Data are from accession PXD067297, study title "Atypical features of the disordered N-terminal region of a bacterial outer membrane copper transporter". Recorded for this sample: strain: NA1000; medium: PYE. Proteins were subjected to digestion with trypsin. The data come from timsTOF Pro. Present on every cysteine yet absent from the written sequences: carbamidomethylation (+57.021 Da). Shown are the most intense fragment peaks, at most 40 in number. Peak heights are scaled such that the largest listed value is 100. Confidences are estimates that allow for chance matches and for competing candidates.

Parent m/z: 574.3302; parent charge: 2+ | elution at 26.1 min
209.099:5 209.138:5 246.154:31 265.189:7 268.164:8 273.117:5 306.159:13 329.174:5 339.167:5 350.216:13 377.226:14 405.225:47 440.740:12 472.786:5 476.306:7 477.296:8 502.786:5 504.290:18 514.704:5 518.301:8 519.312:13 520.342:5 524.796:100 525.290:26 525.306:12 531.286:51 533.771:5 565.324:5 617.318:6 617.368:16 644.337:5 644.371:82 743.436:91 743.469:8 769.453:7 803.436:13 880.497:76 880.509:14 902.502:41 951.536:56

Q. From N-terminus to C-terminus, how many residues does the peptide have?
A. It has 11 residues.

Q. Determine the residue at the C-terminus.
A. Arginine, i.e. R.

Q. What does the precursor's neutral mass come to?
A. A neutral mass of 1146.646 Da follows from (m/z − 1.00728) × 2.

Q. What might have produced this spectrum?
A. VPAHVLGLDAR, probability 99%

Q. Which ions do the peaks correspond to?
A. y(2)+ = 246.15; b(3)+ = 268.16; HVL internal = 350.22; a(4)+ = 377.23; b(4)+ = 405.23; b(5)+ = 504.29; y(10)++ = 524.80; y(5)+ = 531.29; prec-H2O++ = 565.32; b(6)+ = 617.37; y(6)+ = 644.37; y(7)+ = 743.44; y(8)+ = 880.50; b(9)+ = 902.50; y(9)+ = 951.54

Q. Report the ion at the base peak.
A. Identity of m/z 524.796: y(10)++ - the last 10 residues (PAHVLGLDAR), charge 2+.

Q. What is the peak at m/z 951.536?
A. The annotation at m/z 951.536 is y(9)+, which stands for the last 9 residues (AHVLGLDAR), charge 1+.

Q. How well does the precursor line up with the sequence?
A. The calculated value is m/z 574.3327, and the resulting error is -4.4 ppm.

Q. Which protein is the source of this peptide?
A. PDZ domain family protein (CCNA_00150, A0A0H3C2W3), residues 89 to 99.